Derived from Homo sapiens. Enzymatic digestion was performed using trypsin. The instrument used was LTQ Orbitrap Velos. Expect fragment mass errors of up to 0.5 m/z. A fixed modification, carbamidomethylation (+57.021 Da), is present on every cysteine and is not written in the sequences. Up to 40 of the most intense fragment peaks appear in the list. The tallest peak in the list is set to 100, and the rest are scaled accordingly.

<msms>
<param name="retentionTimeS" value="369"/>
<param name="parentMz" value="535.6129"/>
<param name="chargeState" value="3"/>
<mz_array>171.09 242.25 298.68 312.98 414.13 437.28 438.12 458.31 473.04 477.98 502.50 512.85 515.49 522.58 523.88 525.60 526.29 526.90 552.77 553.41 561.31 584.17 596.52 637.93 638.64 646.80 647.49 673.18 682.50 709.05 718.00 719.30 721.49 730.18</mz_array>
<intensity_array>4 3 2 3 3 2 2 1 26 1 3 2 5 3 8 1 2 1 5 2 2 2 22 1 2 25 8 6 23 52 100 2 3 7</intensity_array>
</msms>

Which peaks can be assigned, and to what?
171.09 b_2
242.25 b_3
312.98 b_4
414.13 b_5
438.12 y_8^2
473.04 y_14-H2O^3 or a_6
502.50 y_9^2
552.77 y_10^2
584.17 b_7-H2O
596.52 y_11^2
646.80 y_12^2
682.50 y_13^2
709.05 y_14-H2O^2
718.00 y_14^2

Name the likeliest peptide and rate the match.
AVAATSTKGQEQSAQK (firm)

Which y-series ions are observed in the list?
y8, y9, y10, y11, y12, y13 and y14.

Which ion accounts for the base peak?
m/z 718.00 is due to y_14^2, that is, the last 14 residues (AATSTKGQEQSAQK), charge 2+.

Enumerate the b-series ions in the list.
b2, b3, b4 and b5.